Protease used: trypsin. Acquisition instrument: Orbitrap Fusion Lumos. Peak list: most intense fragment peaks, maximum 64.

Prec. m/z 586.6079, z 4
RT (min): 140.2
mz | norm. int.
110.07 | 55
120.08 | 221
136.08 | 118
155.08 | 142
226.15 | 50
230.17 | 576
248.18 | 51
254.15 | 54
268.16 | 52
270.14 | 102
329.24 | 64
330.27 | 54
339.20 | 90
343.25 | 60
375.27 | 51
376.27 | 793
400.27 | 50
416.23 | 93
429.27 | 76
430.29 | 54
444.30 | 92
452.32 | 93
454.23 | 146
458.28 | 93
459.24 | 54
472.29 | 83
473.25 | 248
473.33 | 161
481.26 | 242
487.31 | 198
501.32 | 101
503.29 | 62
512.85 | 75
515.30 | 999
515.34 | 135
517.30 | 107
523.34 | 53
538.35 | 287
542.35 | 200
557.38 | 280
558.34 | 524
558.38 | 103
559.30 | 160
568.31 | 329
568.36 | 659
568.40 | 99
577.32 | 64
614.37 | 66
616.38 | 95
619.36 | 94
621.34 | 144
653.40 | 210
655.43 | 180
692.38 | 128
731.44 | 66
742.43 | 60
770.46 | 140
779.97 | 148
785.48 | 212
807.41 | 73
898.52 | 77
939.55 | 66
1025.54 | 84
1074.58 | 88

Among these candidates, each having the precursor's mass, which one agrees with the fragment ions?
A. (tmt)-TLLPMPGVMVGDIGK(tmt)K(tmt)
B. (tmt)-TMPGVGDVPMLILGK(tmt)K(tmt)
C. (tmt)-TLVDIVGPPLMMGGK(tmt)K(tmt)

A. Matched b and y ions by option: 10 for A, 3 for B and 2 for C.

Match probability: 0.99
Matched peaks: {"y1 +K(tmt)": 376.27, "y4(2+) +IGK(tmt)": 452.32, "y6(2+) +GD": 538.35, "y8(2+) +MV": 653.40, "y10(2+) +GV": 731.44, "y11(2+) +P": 779.97, "b2 +(tmt)-TL": 444.30, "b3 +L": 557.38, "b5 +PM": 785.48, "b7 +PG": 939.55, "y5-NH3(2+)": 501.32, "int(PGV)": 254.15, "cleaved tag": 230.17}